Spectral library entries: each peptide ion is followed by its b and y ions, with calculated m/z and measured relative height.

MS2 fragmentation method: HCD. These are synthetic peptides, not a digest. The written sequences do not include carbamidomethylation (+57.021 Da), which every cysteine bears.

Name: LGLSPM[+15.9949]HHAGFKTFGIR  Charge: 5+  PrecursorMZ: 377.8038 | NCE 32
'171.113': 44 b2
'175.119': 37 y1
'246.650': 5 y4²⁺
'284.197': 4 b3
'288.203': 7 y2
'345.224': 48 y3
'361.221': 6 y6²⁺
'424.232': 4 y11³⁺
'463.266': 6 y8²⁺
'473.243': 5 y12³⁺
'492.293': 72 y4
'498.785': 20 y9²⁺
'505.594': 20 y13³⁺
'534.605': 11 y14³⁺
'567.314': 42 y10²⁺
'593.341': 100 y5
'635.844': 27 y11²⁺
'709.362': 9 y12²⁺
'721.436': 20 y6
'757.888': 3 y13²⁺
'868.504': 4 y7
'925.525': 16 y8
'996.562': 20 y9
'1133.621': 6 y10

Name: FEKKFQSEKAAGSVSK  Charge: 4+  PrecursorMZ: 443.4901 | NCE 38
'147.113': 43 y1
'210.626': 2 y4²⁺
'234.145': 100 y2
'277.118': 17 b2
'333.213': 18 y3
'340.692': 2 b5²⁺
'374.222': 5 y8²⁺
'405.213': 4 b3
'408.552': 3 b10³⁺
'420.245': 14 y4
'432.231': 3 b11³⁺
'438.743': 2 y9²⁺
'448.237': 1 b7²⁺
'477.267': 45 y5
'480.249': 2 b13³⁺
'482.259': 5 y10²⁺
'498.947': 3 y14³⁺
'512.759': 4 b8²⁺
'513.272': 2 b14³⁺
'533.308': 8 b4
'546.288': 4 y11²⁺
'548.304': 36 y6
'576.806': 3 b9²⁺
'612.325': 4 b10²⁺
'619.341': 32 y7
'619.822': 6 y12²⁺
'676.354': 2 b12²⁺
'680.377': 3 b5
'683.870': 7 y13²⁺
'719.870': 2 b13²⁺
'747.436': 7 y8
'808.435': 2 b6
'876.479': 4 y9
'895.467': 1 b7
'963.511': 5 y10
'1024.510': 3 b8

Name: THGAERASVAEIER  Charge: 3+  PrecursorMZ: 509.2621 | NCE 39
'175.119': 26 y1
'239.114': 24 b2
'296.135': 2 b3
'304.162': 3 y2
'326.662': 1 b6²⁺
'358.701': 1 y6²⁺
'367.172': 1 b4
'405.696': 1 b8²⁺
'417.246': 10 y3
'455.230': 1 b9²⁺
'490.749': 2 b10²⁺
'496.215': 1 b5
'515.786': 6 y9²⁺
'546.288': 5 y4
'555.270': 2 b11²⁺
'580.307': 2 y10²⁺
'615.826': 8 y11²⁺
'617.325': 13 y5
'644.336': 100 y12²⁺
'652.316': 1 b6
'712.866': 3 y13²⁺
'716.394': 4 y6
'803.426': 6 y7
'810.385': 1 b8
'874.463': 7 y8
'980.491': 1 b10
'1109.533': 1 b11

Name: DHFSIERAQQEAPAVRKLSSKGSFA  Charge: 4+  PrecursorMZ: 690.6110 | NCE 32
'237.123': 9 y2
'253.093': 100 b2
'400.162': 24 b3
'443.214': 3 b7²⁺
'487.194': 3 b4
'655.341': 4 b17³⁺
'674.391': 5 y13²⁺
'709.909': 5 y14²⁺
'720.722': 9 y20³⁺
'758.417': 13 y21³⁺
'774.431': 7 y15²⁺
'787.428': 52 y22³⁺
'836.450': 87 y23³⁺

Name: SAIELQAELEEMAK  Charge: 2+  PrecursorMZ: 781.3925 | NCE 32
'147.113': 76 y1
'159.076': 34 b2
'218.150': 32 y2
'272.160': 74 b3
'349.190': 23 y3
'401.203': 67 b4
'478.233': 30 y4
'514.287': 14 b5
'607.276': 31 y5
'645.816': 9 y11²⁺
'720.360': 38 y6
'849.402': 40 y7
'920.439': 100 y8
'1048.498': 77 y9
'1161.582': 77 y10
'1290.625': 36 y11

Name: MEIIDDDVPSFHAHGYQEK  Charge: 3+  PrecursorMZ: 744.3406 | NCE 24
'147.113': 3 y1
'261.090': 88 b2
'276.155': 2 y2
'374.174': 47 b3
'487.258': 7 b4
'558.765': 1 y9²⁺
'567.277': 1 y4
'602.281': 3 y10²⁺
'602.285': 3 b5
'624.299': 4 y5
'650.807': 38 y11²⁺
'700.341': 21 y12²⁺
'717.312': 1 b6
'735.832': 8 b13²⁺
'757.855': 13 y13²⁺
'761.358': 4 y6
'815.368': 23 y14²⁺
'832.339': 2 b7
'832.395': 3 y7
'872.882': 100 y15²⁺
'929.424': 84 y16²⁺
'969.454': 3 y8
'978.433': 1 b17²⁺
'985.966': 53 y17²⁺
'1050.487': 12 y18²⁺
'1300.607': 14 y11
'1399.675': 1 y12

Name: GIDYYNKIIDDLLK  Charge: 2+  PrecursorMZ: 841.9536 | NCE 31
'147.113': 86 y1
'171.113': 32 b2
'260.197': 62 y2
'286.140': 100 b3
'373.281': 45 y3
'449.203': 30 b4
'488.308': 70 y4
'536.324': 9 y9²⁺
'540.790': 3 b9²⁺
'598.303': 2 b10²⁺
'603.335': 45 y5
'612.266': 18 b5
'617.856': 25 y10²⁺
'655.817': 24 b11²⁺
'699.387': 94 y11²⁺
'712.359': 5 b12²⁺
'716.419': 65 y6
'726.309': 6 b6
'756.901': 95 y12²⁺
'813.443': 13 y13²⁺
'829.503': 78 y7
'854.404': 13 b7
'957.598': 39 y8
'967.488': 47 b8
'1071.641': 79 y9
'1080.572': 25 b9
'1195.599': 30 b10
'1234.704': 57 y10
'1310.626': 53 b11
'1397.767': 9 y11
'1423.710': 30 b12
'1512.794': 19 y12
'1536.794': 17 b13

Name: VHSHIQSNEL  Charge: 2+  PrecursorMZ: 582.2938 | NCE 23
'132.102': 3 y1
'237.135': 9 b2
'261.145': 4 y2
'351.688': 2 b6²⁺
'375.187': 3 y3
'395.204': 2 b7²⁺
'452.225': 13 b8²⁺
'461.226': 4 b4
'462.219': 7 y4
'516.747': 100 b9²⁺
'532.760': 4 y9²⁺
'590.278': 5 y5
'702.368': 18 b6
'703.362': 7 y6
'789.400': 5 b7
'903.443': 10 b8
'927.453': 9 y8
'1032.486': 7 b9